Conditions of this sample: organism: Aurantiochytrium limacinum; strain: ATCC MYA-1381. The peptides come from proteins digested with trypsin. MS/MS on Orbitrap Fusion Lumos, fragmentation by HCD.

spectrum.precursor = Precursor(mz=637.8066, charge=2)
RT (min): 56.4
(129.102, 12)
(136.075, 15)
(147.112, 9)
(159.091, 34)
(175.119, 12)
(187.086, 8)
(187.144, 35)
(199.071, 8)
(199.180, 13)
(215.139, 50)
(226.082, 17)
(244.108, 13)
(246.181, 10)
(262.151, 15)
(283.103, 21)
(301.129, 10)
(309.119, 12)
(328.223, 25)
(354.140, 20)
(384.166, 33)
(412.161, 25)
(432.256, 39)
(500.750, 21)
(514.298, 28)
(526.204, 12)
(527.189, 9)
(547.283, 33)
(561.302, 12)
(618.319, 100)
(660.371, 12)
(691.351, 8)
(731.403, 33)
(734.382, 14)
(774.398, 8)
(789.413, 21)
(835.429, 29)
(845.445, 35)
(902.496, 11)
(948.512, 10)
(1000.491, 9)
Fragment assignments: 175.119 -> y1; 262.151 -> y2; 432.256 -> y4; 547.283 -> y5; 618.319 -> y6; 731.403 -> y7; 845.445 -> y8; 226.082 -> b3-H2O; 412.161 -> b4-H2O; 526.204 -> b5-H2O; 527.189 -> b5-NH3; 244.108 -> internal GW; 301.129 -> internal WN; 159.091 -> imm. W
Candidate peptides:
1. EGGWNIADAVSR (90%)
Mods: none | Chemical formula: C54H83N17O19 | Calculated mass: 1273.6051 Da | Mass error: -5.1 ppm | Explained intensity: 46% | Bond coverage: 7 of 11 | Neutral mass: 1273.599 Da | Cleavage: one end was not made by the enzyme | Residues whose order the peaks leave open: E1-W4, A9-V10